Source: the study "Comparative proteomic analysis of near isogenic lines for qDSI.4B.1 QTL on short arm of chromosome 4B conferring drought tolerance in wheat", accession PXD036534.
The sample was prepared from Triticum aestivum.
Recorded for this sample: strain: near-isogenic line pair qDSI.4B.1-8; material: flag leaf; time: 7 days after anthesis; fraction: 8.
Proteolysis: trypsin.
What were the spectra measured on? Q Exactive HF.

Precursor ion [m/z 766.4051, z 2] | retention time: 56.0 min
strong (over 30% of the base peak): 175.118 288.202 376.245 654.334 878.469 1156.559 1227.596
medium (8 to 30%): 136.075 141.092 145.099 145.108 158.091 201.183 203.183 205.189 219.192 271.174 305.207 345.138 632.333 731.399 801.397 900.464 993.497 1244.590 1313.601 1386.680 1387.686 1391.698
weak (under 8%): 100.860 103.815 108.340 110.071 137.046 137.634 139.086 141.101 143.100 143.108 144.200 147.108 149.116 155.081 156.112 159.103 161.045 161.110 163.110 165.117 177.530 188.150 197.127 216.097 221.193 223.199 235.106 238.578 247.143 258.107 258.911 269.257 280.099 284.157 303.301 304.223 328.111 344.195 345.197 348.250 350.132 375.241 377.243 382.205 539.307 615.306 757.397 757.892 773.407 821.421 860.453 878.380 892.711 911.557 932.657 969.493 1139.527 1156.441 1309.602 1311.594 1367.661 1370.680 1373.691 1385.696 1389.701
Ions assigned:
  175.118 y(1)
  288.202 y(2)
  632.333 y(5)
  731.399 y(6)
  878.469 y(7)
  993.497 y(8)
  1156.559 y(9)
  376.245 b(1)
  539.307 b(2)
  654.334 b(3)
  801.397 b(4)
  900.464 b(5)
  1244.590 b(8)
  158.091 y(1)-NH3
  271.174 y(2)-NH3
  615.306 y(5)-NH3
  860.453 y(7)-H2O
  1139.527 y(9)-NH3
  969.493 b(6)-H2O
  1227.596 b(8)-NH3
  348.250 a(1)
  773.407 a(4)
  757.397 p-H2O²⁺
  757.892 p-NH3²⁺
  216.097 int(SQ)
  247.143 int(FV)
  258.107 int(QE)
  345.138 int(SQE)
  136.075 imm(Y)
Rank 1: (+304.21)-AYDFVSQEIR
Confidence: firm, 99%
Calculated mass: 1530.7985 Da
Matched intensity: 60%
Observed mass: 1530.796 Da
Stretches of unproven order: S6-E8